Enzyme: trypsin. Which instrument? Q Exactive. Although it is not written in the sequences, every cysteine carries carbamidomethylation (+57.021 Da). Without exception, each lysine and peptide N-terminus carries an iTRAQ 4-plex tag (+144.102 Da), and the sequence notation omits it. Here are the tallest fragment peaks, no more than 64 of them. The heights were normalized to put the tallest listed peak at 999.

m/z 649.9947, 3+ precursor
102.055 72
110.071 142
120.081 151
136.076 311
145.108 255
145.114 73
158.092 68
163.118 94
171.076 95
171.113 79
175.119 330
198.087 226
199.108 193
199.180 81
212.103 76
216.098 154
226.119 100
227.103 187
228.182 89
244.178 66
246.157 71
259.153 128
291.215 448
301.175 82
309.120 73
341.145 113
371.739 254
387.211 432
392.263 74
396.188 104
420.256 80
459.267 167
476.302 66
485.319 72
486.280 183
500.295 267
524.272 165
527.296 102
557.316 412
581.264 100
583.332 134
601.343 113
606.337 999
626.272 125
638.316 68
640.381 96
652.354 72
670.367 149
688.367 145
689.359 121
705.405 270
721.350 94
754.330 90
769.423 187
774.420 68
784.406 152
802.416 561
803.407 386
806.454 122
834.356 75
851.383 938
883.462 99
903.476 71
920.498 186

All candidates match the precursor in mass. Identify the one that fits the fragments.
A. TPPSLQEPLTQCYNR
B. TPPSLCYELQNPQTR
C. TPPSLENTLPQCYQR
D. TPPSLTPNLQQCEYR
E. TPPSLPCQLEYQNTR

The answer is TPPSLENTLPQCYQR, option C. Matched b and y ions stand at 4 for A, 4 for B, 9 for C, 4 for D and 4 for E.

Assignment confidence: 99%
What each peak is: y6 = 851.38, y1 = 175.12, imm Y = 136.08, cleaved tag = 145.11, b6 = 769.42, internal-PPSLE = 524.27, y4 = 626.27, b4 = 527.30, b7 = 883.46, b5 = 640.38, y5 = 754.33, y6-17 = 834.36, imm E = 102.06, b1 = 246.16, y1-17 = 158.09, internal-PPSLEN = 638.32